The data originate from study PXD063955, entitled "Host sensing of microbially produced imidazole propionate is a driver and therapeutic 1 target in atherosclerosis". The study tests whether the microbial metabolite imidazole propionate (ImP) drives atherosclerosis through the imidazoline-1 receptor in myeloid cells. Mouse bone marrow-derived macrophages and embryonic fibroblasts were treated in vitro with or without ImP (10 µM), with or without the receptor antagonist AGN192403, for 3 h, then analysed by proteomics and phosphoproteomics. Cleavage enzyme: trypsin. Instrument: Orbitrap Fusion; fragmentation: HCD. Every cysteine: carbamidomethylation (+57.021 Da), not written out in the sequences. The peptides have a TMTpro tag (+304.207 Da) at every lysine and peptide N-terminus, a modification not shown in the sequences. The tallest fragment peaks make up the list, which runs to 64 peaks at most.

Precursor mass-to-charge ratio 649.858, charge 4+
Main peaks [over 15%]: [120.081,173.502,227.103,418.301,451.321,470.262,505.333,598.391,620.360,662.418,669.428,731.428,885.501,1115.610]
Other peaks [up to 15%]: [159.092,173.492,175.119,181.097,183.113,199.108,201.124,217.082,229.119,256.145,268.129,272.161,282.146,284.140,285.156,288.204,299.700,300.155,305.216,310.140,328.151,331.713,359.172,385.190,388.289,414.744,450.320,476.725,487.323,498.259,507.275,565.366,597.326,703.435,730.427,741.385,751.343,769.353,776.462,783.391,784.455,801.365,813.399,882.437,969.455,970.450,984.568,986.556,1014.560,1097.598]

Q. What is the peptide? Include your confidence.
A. LSPEPWTPETGLVTDAFK
Probability: 99%
Other possibilities: none found

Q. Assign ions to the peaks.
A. b4 (731.428), y1 (451.321), y2 (598.391), imm F (120.081), b2 (505.333), y5 (885.501), internal PE (227.103), b1 (418.301), y3 (669.428), b7 (1115.610), b2-H2O (487.323), internal PW-CO (256.145), internal VT (201.124), cleaved tag (305.216), internal PW (284.140), internal PETGL (498.259), a4 (703.435), y4 (784.455), internal TD (217.082), internal TPE (328.151), b6 (1014.560), internal TP (199.108), internal TPE-H2O (310.140), internal TP-H2O (181.097), y2++ (299.700), b7-H2O (1097.598), internal PWT (385.190), internal PETGLV (597.326), y6 (984.568), internal VT-H2O (183.113), internal TGL (272.161), imm W (159.092)

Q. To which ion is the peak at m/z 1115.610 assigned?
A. m/z 1115.610 is identified as b7, representing the first 7 residues (LSPEPWT), charge 1+.

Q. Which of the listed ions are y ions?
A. y1, y2, y3, y4, y5 and y6.